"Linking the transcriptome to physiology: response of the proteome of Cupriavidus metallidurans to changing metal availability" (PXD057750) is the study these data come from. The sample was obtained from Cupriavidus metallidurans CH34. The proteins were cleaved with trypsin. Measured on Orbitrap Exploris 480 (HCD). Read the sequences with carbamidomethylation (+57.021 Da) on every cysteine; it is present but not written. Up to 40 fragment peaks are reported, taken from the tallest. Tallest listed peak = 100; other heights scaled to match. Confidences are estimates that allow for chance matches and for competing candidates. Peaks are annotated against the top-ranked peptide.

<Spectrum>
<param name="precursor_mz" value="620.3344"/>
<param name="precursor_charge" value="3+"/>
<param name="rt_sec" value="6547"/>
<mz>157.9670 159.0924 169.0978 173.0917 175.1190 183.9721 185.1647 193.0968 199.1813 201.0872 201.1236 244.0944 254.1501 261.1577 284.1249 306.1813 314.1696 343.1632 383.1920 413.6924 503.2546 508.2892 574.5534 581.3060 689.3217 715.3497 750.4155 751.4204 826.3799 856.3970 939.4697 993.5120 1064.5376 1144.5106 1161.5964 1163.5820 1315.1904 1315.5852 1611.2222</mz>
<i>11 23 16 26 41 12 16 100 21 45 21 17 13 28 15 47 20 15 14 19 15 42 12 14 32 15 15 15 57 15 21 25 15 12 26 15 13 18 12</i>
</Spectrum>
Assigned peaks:
y1 +R: 175.1190
y4 +GLY: 508.2892
y6 +EI: 750.4155
y9 +ADQ: 1064.5376
y10 +P: 1161.5964
b2 +AE: 201.0872
b3 +I: 314.1696
a2: 173.0917
int PAD: 284.1249
Top candidate: AEIIASIPADQEIGLYR (confidence 99%)
Molecular formula: C83H135N21O27; Error: -1.2 ppm; Intensity explained: 27%; From protein: Threonine--tRNA ligase (thrS, Q1LP80); Protein's organism: Cupriavidus metallidurans; Neutral mass: 1857.981 Da